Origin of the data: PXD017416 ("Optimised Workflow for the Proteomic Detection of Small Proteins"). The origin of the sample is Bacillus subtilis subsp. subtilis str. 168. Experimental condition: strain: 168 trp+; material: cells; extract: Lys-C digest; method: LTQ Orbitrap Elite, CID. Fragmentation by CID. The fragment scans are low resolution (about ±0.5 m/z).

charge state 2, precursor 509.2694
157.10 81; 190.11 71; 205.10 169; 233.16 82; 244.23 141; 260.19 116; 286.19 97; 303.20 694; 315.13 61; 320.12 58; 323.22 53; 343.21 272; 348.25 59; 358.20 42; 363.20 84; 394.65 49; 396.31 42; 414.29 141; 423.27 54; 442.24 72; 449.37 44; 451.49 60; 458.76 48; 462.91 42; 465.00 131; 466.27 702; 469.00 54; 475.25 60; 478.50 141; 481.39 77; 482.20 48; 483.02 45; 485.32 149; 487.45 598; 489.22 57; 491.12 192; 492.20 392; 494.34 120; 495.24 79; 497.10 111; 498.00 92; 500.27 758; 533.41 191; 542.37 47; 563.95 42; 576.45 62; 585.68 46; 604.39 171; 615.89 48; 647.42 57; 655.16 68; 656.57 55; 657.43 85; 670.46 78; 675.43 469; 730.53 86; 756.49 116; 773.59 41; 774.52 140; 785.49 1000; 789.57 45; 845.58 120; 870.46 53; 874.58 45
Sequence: TMDDLVVPK, 99%
PTMs: none | Formula: C44H76N10O15S | Calculated monoisotopic mass: 1016.5212 Da | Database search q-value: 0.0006 | Neutral mass: 1016.524 Da
Fragment annotation: 205.10 a2, 233.16 b2, 244.23 y2, 320.12 a3, 343.21 y3, 348.25 b3, 442.24 y4, 500.27 parent-H2O++, 576.45 b5, 657.43 b6-H2O, 670.46 y6, 675.43 b6, 756.49 b7-H2O, 774.52 b7, 785.49 y7